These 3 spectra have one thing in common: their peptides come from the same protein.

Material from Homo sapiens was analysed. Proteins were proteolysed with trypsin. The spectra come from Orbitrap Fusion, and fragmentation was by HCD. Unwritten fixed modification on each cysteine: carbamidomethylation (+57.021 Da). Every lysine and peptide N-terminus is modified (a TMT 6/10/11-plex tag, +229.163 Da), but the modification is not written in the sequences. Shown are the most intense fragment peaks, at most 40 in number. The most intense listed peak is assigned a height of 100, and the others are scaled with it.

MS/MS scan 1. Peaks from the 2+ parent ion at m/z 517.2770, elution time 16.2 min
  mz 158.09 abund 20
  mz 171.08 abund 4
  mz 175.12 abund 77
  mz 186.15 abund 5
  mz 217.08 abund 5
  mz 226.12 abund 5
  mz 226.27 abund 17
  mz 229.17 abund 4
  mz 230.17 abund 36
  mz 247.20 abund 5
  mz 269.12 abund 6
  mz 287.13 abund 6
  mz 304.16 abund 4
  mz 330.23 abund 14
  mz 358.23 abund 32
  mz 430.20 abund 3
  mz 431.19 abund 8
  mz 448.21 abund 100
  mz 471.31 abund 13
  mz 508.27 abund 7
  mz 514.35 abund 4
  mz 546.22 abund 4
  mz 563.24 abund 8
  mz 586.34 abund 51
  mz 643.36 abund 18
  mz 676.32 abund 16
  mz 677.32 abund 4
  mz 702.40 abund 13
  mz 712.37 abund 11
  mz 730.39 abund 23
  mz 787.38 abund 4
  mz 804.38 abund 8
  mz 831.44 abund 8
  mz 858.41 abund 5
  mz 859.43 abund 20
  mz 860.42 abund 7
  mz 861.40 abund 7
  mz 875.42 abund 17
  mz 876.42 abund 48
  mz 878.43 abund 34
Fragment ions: 175.12 is y1 +R, 304.16 is y2 +E, 448.21 is y4 +GS, 563.24 is y5 +D, 676.32 is y6 +L, 358.23 is b1 +Q, 471.31 is b2 +L, 586.34 is b3 +D, 643.36 is b4 +G, 730.39 is b5 +S, 859.43 is b6 +E, 158.09 is y1-NH3, 287.13 is y2-NH3, 430.20 is y4-H2O, 431.19 is y4-NH3, 546.22 is y5-NH3, 712.37 is b5-H2O, 330.23 is a1, 702.40 is a5, 831.44 is a6, 508.27 is precursor-H2O 2+, 217.08 is internal SE, 230.17 is intact tag
Interpretation: QLDGSER
ID confidence: high

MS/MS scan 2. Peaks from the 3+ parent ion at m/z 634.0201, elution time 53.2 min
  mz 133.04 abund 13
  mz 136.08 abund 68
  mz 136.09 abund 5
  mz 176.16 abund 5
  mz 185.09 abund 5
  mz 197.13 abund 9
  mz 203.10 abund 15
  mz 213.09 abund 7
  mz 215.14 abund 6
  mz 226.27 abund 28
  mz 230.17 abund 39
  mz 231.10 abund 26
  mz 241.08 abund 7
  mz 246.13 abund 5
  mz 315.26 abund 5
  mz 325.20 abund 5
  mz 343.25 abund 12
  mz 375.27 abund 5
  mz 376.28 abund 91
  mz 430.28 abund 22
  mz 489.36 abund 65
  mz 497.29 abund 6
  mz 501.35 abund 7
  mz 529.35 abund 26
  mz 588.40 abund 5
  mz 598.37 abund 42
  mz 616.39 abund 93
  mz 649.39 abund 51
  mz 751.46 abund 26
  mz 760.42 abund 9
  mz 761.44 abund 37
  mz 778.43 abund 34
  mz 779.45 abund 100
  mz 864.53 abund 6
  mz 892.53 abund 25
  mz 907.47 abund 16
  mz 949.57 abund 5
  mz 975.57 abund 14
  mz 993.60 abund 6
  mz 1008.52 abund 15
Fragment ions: 376.28 is y1 +K, 489.36 is y2 +L, 649.39 is y3 +C, 325.20 is y3 2+, 778.43 is y4 +E, 907.47 is y5 +E, 1008.52 is y6 +T, 343.25 is b1 +L, 430.28 is b2 +S, 529.35 is b3 +V, 616.39 is b4 +S, 779.45 is b5 +Y, 892.53 is b6 +I, 760.42 is y4-H2O, 598.37 is b4-H2O, 761.44 is b5-H2O, 975.57 is b7-H2O, 315.26 is a1, 501.35 is a3, 751.46 is a5, 864.53 is a6, 197.13 is internal IT-H2O, 203.10 is internal TE-CO, 213.09 is internal TE-H2O, 215.14 is internal IT, 231.10 is internal TE, 133.04 is imm C(cam), 136.08 is imm Y, 230.17 is intact tag
Interpretation: LSVSYITEECLK
ID confidence: high

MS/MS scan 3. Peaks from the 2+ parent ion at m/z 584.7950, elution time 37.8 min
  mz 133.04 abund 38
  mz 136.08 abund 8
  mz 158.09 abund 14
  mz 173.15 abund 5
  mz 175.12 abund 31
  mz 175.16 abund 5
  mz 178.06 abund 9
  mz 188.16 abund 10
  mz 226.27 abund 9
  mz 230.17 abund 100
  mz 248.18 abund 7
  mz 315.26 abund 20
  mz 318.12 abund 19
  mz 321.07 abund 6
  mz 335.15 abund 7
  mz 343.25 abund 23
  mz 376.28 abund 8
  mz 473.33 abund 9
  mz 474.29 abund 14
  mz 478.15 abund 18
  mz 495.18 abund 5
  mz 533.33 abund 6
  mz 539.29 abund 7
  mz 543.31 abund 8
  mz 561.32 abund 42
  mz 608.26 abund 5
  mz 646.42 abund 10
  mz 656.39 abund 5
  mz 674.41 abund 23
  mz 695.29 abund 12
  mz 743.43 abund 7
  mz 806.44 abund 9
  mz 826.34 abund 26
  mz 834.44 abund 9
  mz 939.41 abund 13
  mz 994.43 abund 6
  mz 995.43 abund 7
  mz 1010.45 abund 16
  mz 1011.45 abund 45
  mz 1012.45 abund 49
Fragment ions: 175.12 is y1 +R, 335.15 is y2 +C, 495.18 is y3 +C, 608.26 is y4 +L, 695.29 is y5 +S, 826.34 is y6 +M, 343.25 is b1 +L, 474.29 is b2 +M, 561.32 is b3 +S, 674.41 is b4 +L, 834.44 is b5 +C, 158.09 is y1-NH3, 318.12 is y2-NH3, 478.15 is y3-NH3, 543.31 is b3-H2O, 656.39 is b4-H2O, 315.26 is a1, 533.33 is a3, 646.42 is a4, 806.44 is a5, 321.07 is internal CC, 133.04 is imm C(cam), 230.17 is intact tag
Interpretation: LMSLCCR
ID confidence: high

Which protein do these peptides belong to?
Ubiquitin-protein ligase E3C (UBE3C, Q15386).

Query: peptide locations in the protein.
QLDGSER (131-137), LMSLCCR (147-153), LSVSYITEECLK (386-397).

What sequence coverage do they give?
Sequence coverage: 26/1083 residues, 2%.